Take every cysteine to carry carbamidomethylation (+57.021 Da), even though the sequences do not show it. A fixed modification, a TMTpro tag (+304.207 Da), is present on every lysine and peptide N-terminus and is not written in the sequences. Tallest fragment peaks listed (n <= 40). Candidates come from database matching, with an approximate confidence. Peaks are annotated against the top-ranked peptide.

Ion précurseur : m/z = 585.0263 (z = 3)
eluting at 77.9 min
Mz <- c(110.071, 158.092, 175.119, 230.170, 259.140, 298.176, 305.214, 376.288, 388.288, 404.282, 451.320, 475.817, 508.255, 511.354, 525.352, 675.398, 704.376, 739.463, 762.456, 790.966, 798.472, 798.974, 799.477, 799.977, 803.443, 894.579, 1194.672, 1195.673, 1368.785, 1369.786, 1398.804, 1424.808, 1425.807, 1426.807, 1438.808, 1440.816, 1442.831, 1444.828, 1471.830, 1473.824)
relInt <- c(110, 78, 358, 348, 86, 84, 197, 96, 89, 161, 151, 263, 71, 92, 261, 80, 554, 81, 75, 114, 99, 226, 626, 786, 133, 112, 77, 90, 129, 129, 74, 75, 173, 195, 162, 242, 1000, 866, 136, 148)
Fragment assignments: 158.092 is y1-NH3; 175.119 is y1; 259.140 is y2-NH3; 298.176 is int(PVT); 305.214 is intact tag; 376.288 is a1; 404.282 is b1; 475.817 is b3²⁺; 508.255 is y4; 525.352 is b4²⁺; 675.398 is y9²⁺; 704.376 is y6; 739.463 is b8²⁺; 803.443 is y7
Possible peptides:
1. VNKVPVTMTR	firm
Modified residues: only the fixed ones
Calculated monoisotopic mass: 1752.0577 Da
Precursor error: -0.4 ppm
Share of listed intensity explained: 28%
Backbone bonds with an ion: 6 of 9
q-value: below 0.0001
Organism: Homo sapiens
Neutral mass: 1752.057 Da

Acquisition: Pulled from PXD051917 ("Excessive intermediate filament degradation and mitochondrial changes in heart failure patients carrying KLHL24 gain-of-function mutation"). Sample origin: Homo sapiens. Digestion: trypsin. Acquired on Orbitrap Exploris 480 with HCD.